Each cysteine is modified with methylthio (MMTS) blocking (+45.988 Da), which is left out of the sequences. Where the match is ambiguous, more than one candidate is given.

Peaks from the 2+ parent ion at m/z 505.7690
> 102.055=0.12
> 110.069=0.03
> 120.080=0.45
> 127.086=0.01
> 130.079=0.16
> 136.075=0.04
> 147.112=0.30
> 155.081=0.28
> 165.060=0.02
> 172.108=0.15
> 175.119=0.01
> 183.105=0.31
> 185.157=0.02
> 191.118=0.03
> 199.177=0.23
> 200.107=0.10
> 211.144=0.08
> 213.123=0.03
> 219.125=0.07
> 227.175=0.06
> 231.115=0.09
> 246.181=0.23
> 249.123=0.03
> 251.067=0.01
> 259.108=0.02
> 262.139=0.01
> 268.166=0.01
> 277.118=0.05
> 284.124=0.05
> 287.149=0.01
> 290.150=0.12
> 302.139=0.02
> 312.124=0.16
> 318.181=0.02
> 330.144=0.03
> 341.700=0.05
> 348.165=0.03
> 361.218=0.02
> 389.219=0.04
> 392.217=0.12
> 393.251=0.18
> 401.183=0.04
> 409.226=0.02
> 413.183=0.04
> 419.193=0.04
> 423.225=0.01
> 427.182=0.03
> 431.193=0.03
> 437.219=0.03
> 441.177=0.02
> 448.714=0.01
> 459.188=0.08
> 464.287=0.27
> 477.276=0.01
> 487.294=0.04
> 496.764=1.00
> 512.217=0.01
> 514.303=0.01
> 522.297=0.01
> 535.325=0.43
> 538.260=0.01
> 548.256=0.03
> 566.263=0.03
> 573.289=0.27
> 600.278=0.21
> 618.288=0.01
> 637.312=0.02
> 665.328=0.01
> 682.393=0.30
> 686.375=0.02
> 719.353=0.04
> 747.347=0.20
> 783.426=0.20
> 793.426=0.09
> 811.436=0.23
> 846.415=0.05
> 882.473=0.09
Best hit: QAEFAAFVK
Probability: 99%
Close rivals: none in contention
Elemental formula: C48H71N11O13 | Monoisotopic mass: 1009.5233 Da | Precursor mass error: +0.2 ppm | Bonds covered: 8 of 8 | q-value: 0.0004 | Source protein: Salivary lipocalin (HPBE_LOCUS12872, A0A183FWN8) | Taxon: Heligmosomoides polygyrus | Order not fixed by the main ion series: none
Explained peaks: 102.055 Imm-E, 120.080 Imm-F, 147.112 y1, 172.108 a2, 246.181 y2, 249.123 int EF-CO, 259.108 int EF-H2O, 268.166 y5++, 277.118 int EF, 290.150 int FAA, 318.181 int AFV, 341.700 y6++, 389.219 int AAFV, 393.251 y3, 419.193 int AEFA, 437.219 int FAAF, 459.188 b4-NH3, 464.287 y4, 496.764 precursor-H2O++, 535.325 y5, 600.278 b6-H2O, 618.288 b6, 682.393 y6, 747.347 b7-H2O, 793.426 y7-H2O, 811.436 y7, 846.415 b8-H2O, 882.473 y8

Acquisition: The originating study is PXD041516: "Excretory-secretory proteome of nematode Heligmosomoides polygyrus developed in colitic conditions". The biological source of the sample is Heligmosomoides polygyrus bakeri. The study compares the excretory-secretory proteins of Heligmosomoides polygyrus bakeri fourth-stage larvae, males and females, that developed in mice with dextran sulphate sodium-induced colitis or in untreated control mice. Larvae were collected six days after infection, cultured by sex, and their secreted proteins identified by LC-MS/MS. The sample: material: excretory-secretory products; time: L4 stage (6 days post infection). Digested with trypsin. Instrument | LTQ Orbitrap Elite.